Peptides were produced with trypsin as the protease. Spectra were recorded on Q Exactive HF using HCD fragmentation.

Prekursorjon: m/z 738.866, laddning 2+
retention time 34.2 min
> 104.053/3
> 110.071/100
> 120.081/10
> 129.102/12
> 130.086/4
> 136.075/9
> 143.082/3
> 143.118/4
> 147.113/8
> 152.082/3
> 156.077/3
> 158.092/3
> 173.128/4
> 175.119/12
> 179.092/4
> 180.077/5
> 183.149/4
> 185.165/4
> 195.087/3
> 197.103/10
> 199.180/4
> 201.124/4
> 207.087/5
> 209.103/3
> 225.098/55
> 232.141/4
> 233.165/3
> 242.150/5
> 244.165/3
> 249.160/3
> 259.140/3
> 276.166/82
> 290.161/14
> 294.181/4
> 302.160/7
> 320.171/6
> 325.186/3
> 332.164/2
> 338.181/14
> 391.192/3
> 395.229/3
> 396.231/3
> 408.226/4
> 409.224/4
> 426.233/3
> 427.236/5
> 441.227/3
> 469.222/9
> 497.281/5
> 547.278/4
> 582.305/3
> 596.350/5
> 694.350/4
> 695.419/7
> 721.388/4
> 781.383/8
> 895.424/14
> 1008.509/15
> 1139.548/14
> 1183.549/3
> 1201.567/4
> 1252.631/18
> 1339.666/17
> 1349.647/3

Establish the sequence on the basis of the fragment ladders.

For precursor m/z 738.866 and charge 2+: neutral mass 1475.717 Da.

y series, read from the C-terminus, starting from water plus a proton (19.018):
y1 175.119: +156.101 = R
y2 276.166: +101.047 = T
y3 391.192: +115.026 = D
y? 547.278: +156.086 = perhaps R, or G + V (order unknown)
y? 694.350: +147.072 = F
y? 781.383: +87.033 = S
y? 895.424: +114.041 = N
y? 1008.509: +113.085 = L/I
y? 1139.548: +131.039 = M
y? 1252.631: +113.083 = L/I
y? 1339.666: +87.035 = S
From the end of the y ladder to the whole peptide (MH+): 137.06 = H

With a proton (1.007) as the starting point, the b ladder from the N-terminus reads:
b2 225.098: +224.091 = perhaps H + S (order unknown)
b3 338.181: +113.083 = L/I
b4 469.222: +131.041 = M
b5 582.305: +113.083 = L/I
b? 1201.567: +619.262 = residues not identified by this step
MH+ minus water minus the last b ion: 257.15 = perhaps E + K, or R + T (order unknown)

What the steps support is HSLMLNSF{156.086}DTR; they leave the rest open. L = Leu or Ile.

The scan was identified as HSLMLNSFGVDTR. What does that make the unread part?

GV accounts for the 156.086 gap (calc. 156.090).
Whole peptide: calculated 1475.719 Da, measured 1475.717.

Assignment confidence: 0.99
Fragment ions: {"imm(M)": 104.053, "imm(H)": 110.071, "imm(F)": 120.081, "y1-NH3": 158.092, "internal SL-CO": 173.128, "y1": 175.119, "a2": 197.103, "internal SL": 201.124, "b2-H2O": 207.087, "b2": 225.098, "y2-NH3": 259.140, "y2": 276.166, "b3-H2O": 320.171, "internal SLM": 332.164, "b3": 338.181, "y3": 391.192, "a4": 441.227, "b4": 469.222, "y5": 547.278, "b5": 582.305, "y6": 694.350, "y7": 781.383, "y8": 895.424, "y9": 1008.509, "y10": 1139.548, "b11-H2O": 1183.549, "b11": 1201.567, "y11": 1252.631, "y12": 1339.666}